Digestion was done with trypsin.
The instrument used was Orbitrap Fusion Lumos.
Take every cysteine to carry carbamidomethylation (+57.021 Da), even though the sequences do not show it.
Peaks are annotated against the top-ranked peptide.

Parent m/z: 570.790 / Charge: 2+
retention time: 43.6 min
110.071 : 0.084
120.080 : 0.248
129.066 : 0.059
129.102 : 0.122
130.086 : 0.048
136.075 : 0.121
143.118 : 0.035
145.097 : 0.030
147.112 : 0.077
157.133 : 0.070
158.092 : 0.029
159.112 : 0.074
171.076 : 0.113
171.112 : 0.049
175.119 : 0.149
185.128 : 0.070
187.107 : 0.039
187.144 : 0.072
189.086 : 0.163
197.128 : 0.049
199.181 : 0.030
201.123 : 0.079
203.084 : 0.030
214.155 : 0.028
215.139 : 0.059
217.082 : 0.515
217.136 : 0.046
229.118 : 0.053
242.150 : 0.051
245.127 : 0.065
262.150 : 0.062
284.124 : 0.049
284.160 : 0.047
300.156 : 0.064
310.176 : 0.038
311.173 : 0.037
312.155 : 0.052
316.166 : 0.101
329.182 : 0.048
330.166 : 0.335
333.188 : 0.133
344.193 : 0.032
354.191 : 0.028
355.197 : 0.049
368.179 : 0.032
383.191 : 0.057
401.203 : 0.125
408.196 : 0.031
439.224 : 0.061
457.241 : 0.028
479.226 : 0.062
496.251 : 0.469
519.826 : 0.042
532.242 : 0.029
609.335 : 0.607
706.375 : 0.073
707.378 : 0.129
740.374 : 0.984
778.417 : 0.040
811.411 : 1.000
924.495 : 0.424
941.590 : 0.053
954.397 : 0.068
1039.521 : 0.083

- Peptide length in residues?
  10 amino acid residues.

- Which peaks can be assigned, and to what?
  Imm-Y at 136.08 | LA-CO internal at 157.13 | y1-NH3 at 158.09 | y1 at 175.12 | LA internal at 185.13 | a2 at 189.09 | DL-CO internal at 201.12 | AM internal at 203.08 | b2 at 217.08 | DL internal at 229.12 | y2-NH3 at 245.13 | y2 at 262.15 | DLA internal at 300.16 | b3-H2O at 312.16 | LAM internal at 316.17 | b3 at 330.17 | y3 at 333.19 | b4-H2O at 383.19 | b4 at 401.20 | MLY internal at 408.20 | y4-NH3 at 479.23 | y4 at 496.25 | b5 at 532.24 | y5 at 609.34 | y6 at 740.37 | y7 at 811.41 | y8 at 924.50 | y9 at 1039.52

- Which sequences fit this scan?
  TDLAMLYASR - secure, 99%

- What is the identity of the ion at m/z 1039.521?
  You are looking at y9 at m/z 1039.521, which corresponds to the last 9 residues (DLAMLYASR), charge 1+.